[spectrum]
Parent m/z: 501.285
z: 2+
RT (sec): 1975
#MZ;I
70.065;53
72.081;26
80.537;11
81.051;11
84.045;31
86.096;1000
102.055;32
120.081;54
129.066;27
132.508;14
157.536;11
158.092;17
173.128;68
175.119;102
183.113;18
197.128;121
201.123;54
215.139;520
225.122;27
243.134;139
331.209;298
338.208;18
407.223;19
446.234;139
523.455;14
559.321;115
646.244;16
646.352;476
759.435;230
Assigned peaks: 175.119 = y1 +R; 331.209 = y3 +GV; 446.234 = y4 +D; 559.321 = y5 +I; 646.352 = y6 +S; 759.435 = y7 +I; 243.134 = b2 +EI; 158.092 = y1-NH3; 225.122 = b2-H2O; 338.208 = b3-H2O; 102.055 = a1; 215.139 = a2; 173.128 = int IS-CO; 183.113 = int IS-H2O; 201.123 = int IS; 72.081 = V immonium; 84.045 = E-H2O immonium; 86.096 = L/I immonium
Call: EIISIDGVR
Assignment confidence: 99%
Modifications: none | Chemical formula: C43H76N12O15 | Share of listed intensity explained: 90% | Cleavages seen: 6 of 8 | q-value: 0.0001 | Precursor neutral mass: 1000.555 Da | Residues the ladder does not order: E1-I2, G7-V8

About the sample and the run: Digested with trypsin.